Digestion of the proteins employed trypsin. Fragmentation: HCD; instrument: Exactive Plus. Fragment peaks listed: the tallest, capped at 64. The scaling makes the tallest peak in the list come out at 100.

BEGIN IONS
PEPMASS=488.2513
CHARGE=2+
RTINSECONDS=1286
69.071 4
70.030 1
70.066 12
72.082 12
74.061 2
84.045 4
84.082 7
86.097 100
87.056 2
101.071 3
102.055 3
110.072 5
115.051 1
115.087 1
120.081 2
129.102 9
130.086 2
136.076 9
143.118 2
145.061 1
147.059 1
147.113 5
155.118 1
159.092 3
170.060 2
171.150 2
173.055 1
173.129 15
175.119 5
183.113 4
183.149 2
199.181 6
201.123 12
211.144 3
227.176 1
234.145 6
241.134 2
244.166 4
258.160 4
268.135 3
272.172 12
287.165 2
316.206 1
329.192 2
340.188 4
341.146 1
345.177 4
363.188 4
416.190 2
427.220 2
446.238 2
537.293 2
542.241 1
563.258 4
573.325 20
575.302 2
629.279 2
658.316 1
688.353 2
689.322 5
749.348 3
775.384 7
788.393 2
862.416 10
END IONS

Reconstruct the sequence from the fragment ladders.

Precursor (2+) at m/z 488.2513: neutral mass 974.488 Da.

y series from the C-terminal end, starting value H2O + H+ (19.018):
y1 147.113: +128.095 = K
y2 234.145: +87.032 = S
y3 363.188: +129.043 = E
y5 573.325: +210.137 = a gap, perhaps L/I + P
y6 688.353: +115.028 = D
y7 775.384: +87.031 = S
y8 862.416: +87.032 = S
The whole peptide (MH+) lies 113.08 above the last y ion, matching L/I

Sequence with mass gaps: LSSD[210.137 Da]ESK. Read L as L or I.

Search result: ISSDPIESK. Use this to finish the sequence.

PI accounts for the 210.137 gap (calc. 210.137).
Its calculated mass is 974.492 Da, and the precursor gives 974.488.

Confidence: high
Fragment ions:
70.066,imm P
84.045,imm E-H2O
84.082,imm K-NH3
86.097,imm L/I
102.055,imm E
129.102,y(1)-H2O
130.086,y(1)-NH3
147.113,y(1)
173.129,a(2)
183.113,b(2)-H2O
183.149,int. PI-CO
201.123,b(2)
211.144,int. PI
234.145,y(2)
287.165,y(5)++
340.188,int. PIE
345.177,y(3)-H2O
363.188,y(3)
427.220,int. PIES
573.325,y(5)
688.353,y(6)
775.384,y(7)
862.416,y(8)